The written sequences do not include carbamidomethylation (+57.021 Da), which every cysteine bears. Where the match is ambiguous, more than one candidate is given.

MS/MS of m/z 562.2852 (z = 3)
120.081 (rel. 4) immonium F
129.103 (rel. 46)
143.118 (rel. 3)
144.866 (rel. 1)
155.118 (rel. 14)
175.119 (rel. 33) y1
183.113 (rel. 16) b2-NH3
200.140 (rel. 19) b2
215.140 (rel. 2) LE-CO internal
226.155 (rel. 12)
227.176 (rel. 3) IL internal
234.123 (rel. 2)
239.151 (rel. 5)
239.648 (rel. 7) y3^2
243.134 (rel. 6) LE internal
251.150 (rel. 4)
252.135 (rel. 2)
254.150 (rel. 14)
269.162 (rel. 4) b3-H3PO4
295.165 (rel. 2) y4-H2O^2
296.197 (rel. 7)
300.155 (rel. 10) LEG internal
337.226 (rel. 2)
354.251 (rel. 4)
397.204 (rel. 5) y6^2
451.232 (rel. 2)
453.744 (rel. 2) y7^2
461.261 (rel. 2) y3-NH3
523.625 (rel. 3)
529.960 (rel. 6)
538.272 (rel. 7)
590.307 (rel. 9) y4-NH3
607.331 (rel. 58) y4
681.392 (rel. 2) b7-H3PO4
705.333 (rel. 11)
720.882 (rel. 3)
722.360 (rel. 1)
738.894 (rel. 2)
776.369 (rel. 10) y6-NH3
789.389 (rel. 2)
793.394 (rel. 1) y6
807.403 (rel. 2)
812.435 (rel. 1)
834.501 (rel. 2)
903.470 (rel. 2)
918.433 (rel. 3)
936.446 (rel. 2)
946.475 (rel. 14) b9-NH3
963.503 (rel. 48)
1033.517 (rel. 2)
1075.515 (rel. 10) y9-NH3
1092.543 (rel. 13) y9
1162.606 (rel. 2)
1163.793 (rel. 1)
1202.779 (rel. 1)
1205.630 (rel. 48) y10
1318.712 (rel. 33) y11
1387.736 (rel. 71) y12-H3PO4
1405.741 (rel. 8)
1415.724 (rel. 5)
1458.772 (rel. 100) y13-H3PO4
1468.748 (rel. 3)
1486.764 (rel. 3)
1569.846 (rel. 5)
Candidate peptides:
1) KAS(ph)ILEGLADEFRR, probability 99%
Modifications: phosphorylation on S3
Formula: C70H118N21O25P
Theoretical neutral mass: 1683.8345 Da
Explained intensity: 67%
Cleavages seen: 9 of 13
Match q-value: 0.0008
Precursor neutral mass: 1683.834 Da
Residues the ladder does not order: K1-A2, E6-G7, A9-D10, F12-R13

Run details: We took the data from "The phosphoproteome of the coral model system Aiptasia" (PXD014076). Sample source (organism): Exaiptasia diaphana. Conditions of this sample: material: whole anemones; extract: TiO2 phosphopeptide enrichment after high pH fractionation. Proteins were cut into peptides with trypsin. Fragment peaks have been charge-reduced to 1+ wherever their charge could be determined.